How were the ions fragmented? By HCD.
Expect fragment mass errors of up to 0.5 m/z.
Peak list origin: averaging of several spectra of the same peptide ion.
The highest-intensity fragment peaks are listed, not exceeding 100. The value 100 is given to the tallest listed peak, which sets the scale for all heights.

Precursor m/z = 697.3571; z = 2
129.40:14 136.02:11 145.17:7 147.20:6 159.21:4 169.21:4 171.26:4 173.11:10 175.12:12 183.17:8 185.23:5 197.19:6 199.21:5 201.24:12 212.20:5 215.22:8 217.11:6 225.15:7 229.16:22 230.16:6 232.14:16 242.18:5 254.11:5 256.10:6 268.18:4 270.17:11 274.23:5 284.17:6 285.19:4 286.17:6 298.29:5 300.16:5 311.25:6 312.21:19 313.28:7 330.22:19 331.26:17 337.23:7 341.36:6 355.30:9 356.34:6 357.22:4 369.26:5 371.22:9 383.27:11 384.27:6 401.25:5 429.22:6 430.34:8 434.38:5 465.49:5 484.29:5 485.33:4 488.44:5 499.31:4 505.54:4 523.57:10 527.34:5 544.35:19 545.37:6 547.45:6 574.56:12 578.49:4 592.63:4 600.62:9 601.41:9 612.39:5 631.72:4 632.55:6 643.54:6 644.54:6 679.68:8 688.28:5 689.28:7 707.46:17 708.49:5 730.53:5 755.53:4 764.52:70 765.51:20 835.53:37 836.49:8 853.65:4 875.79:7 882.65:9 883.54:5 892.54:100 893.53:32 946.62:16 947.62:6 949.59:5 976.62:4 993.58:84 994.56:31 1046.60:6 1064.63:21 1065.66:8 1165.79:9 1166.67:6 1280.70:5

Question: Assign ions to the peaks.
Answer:
175.12 y1
232.14 y2
331.26 y3
430.34 y4
544.35 y5
707.46 y6
764.52 y7
835.53 y8
892.54 y9
993.58 y10
1064.63 y11
1165.79 y12
1280.70 y13
229.16 b2
330.22 b3
401.25 b4
215.22 y2-17
527.34 y5-17
976.62 y10-17
574.56 y12-18(2+)
312.21 b3-18
383.27 b4-18
484.29 b5-18
612.39 b7-18
201.24 a2
136.02 Y immonium
545.37 y5 isotope
708.49 y6 isotope
765.51 y7 isotope
836.49 y8 isotope
893.53 y9 isotope
994.56 y10 isotope
1065.66 y11 isotope
1166.67 y12 isotope

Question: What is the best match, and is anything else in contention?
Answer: LDTATGAGYNVVGR - confident, 99%